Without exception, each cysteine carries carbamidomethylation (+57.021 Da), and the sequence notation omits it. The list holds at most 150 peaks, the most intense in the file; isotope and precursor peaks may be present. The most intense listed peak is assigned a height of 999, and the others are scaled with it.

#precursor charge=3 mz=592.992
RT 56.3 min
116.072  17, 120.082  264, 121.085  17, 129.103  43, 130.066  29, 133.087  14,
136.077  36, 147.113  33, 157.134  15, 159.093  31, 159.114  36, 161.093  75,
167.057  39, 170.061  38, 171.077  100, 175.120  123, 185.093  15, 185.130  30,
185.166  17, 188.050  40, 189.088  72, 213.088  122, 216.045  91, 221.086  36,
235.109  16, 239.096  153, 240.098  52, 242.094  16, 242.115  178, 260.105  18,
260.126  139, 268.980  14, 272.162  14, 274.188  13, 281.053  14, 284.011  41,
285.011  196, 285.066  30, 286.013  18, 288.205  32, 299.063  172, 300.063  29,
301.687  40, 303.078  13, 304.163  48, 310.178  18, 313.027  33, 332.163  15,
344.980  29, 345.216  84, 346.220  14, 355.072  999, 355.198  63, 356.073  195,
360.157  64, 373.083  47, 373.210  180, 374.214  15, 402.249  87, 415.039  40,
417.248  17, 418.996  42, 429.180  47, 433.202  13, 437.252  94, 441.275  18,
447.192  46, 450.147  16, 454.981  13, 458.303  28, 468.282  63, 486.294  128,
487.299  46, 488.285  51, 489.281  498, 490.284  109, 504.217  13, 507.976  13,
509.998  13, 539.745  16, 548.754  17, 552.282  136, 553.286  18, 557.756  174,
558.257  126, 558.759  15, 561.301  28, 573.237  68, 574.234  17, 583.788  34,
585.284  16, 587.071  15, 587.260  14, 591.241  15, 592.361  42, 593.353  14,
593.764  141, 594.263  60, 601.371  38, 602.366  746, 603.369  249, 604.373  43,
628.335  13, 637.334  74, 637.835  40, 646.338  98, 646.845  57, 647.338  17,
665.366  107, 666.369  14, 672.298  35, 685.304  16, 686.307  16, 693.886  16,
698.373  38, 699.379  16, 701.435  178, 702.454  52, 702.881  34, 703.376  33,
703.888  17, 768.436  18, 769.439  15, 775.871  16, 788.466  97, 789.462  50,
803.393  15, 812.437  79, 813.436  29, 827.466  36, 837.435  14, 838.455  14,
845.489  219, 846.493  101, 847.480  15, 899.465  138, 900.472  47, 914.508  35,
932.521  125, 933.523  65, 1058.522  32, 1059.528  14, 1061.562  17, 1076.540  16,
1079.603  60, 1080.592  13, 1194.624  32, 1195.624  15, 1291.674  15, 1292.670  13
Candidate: TSAILPDFSGSVISNIR (high)
Share of listed intensity explained: 51%; Backbone bonds with an ion: 16 of 16; Protein: Probable methyltransferase-like protein 25 (METTL25, Q8N6Q8); Residues: 274-290; Organism: Homo sapiens; Residues whose order the peaks leave open: none
Labelled peaks:
- y(1) +R, 175.12
- y(2) +I, 288.21
- y(3) +N, 402.25
- y(4) +S, 489.28
- y(5) +I, 602.37
- y(5)^2, 301.69
- y(6) +V, 701.44
- y(7) +S, 788.47
- y(8) +G, 845.49
- y(9) +S, 932.52
- y(11) +DF, 1194.62
- y(12) +P, 1291.67
- y(12)^2, 646.34
- y(13)^2 +L, 702.88
- y(16)^2 +SAI, 838.46
- b(2) +TS, 189.09
- b(3) +A, 260.13
- b(4) +I, 373.21
- b(5) +L, 486.29
- b(7) +PD, 698.37
- b(11), 1076.54
- y(9)-18, 914.51
- y(12)-18^2, 637.33
- b(2)-18, 171.08
- b(3)-18, 242.12
- b(4)-18, 355.20
- b(5)-18, 468.28
- b(11)-18, 1058.52
- a(2), 161.09
- a(4), 345.22
- a(5), 458.30
- int(AI-28), 157.13
- int(PD-28), 185.09
- int(AI), 185.13
- int(PD), 213.09
- int(FS), 235.11
- int(SAI), 272.16
- int(PDF), 360.16
- int(PDFS), 447.19
- int(PDFSGS), 591.24
- Imm-F, 120.08
- Imm-F 13C, 121.09
- a(4) 13C, 346.22
- b(4) 13C, 374.21
- b(5) 13C, 487.30
- y(4) 13C, 490.28
- y(5) 13C, 603.37
- y(5) 13C2, 604.37
- y(12)-18^2 13C, 637.84
- y(12)^2 13C, 646.85
- b(7) 13C, 699.38
- y(8) 13C, 846.49
- y(9) 13C, 933.52
- b(11)-18 13C, 1059.53
- y(11) 13C, 1195.62
- y(12) 13C, 1292.67

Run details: Taxonomy: Homo sapiens. Fragmented by HCD.